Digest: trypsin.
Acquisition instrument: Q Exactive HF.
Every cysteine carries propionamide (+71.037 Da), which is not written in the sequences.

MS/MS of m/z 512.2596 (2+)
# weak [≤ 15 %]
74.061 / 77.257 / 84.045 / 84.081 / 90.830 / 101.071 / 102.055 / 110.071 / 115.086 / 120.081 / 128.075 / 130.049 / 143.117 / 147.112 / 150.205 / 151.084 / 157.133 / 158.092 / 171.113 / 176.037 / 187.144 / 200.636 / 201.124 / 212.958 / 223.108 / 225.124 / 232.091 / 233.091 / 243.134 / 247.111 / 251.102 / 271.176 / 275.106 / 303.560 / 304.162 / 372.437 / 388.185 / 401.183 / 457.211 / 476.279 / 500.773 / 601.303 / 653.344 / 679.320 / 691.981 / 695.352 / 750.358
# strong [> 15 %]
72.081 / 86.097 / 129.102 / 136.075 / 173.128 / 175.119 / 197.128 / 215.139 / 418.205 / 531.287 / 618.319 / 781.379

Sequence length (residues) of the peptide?
Peptide length = 8 residues.

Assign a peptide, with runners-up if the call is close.
ELYSLNER
Match probability: 99%
Not ruled out: none in contention

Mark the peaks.
175.119: y1+, 304.162: y2+, 418.205: y3+, 531.287: y4+, 618.319: y5+, 781.379: y6+, 243.134: b2+, 158.092: y1-NH3+, 225.124: b2-H2O+, 388.185: b3-H2O+, 102.055: a1+, 215.139: a2+, 173.128: int SL-CO, 201.124: int SL, 223.108: int YS-CO, 233.091: int YS-H2O, 251.102: int YS, 84.045: E-H2O immonium, 86.097: L/I immonium, 136.075: Y immonium

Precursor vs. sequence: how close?
The expected m/z is 512.2589, making the error +1.3 ppm.

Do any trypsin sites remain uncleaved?
No, none.

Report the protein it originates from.
Mitochondrial calcium uniporter regulator 1 (MCUR1, A0AAA9SFZ7), residues 292 to 299.